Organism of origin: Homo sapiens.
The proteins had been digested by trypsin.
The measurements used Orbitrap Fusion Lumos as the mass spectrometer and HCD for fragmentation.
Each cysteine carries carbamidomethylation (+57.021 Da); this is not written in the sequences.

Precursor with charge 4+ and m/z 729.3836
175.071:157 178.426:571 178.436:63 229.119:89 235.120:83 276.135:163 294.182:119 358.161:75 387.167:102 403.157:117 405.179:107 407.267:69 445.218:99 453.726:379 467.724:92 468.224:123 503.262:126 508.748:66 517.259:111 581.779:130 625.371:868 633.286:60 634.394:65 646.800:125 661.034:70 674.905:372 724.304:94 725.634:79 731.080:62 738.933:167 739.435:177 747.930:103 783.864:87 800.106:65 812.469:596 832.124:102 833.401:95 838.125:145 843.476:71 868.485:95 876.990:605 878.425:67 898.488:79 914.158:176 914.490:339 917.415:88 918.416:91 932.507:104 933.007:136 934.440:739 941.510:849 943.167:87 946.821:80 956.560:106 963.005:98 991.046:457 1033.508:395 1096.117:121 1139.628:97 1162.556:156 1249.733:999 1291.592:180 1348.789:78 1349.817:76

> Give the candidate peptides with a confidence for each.
SSNNPHSPIVEEFQVPYNKLQVIFK (almost certain, 99%)

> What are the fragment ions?
ion	m/z
y2	294.182
y3	407.267
y5	634.394
y10	1249.733
y10^2	625.371
y11^2	674.905
y12^2	738.933
y13^2	812.469
y14^2	876.990
y15^2	941.510
y16^2	991.046
y16^3	661.034
y18^2	1096.117
y18^3	731.080
y19^2	1139.628
y21^3	838.125
y23^3	914.158
y24^3	943.167
b2	175.071
b4	403.157
b7	724.304
b9	934.440
b9^2	467.724
b10	1033.508
b10^2	517.259
b11	1162.556
b11^2	581.779
b12	1291.592
b14^2	783.864
b15^2	833.401
y14-NH3^2	868.485
y15-H2O^2	932.507
y15-NH3^2	933.007
b9-NH3	917.415
b10-NH3^2	508.748
internal VE	229.119
internal PH	235.120
internal FQ	276.135
internal VEE	358.161
internal EFQ-H2O	387.167
internal EFQ	405.179
internal PYNK	503.262
y12^2 13C	739.435
y23^3 13C	914.490
b9-NH3 13C	918.416

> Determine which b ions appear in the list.
b2, b4, b7, b9, b10, b11, b12, b14 and b15.

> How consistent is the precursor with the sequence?
The mass error is +1.0 ppm, as the calculated m/z is 729.3829.

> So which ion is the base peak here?
You are looking at y10 at m/z 1249.733, which corresponds to the last 10 residues (PYNKLQVIFK), charge 1+.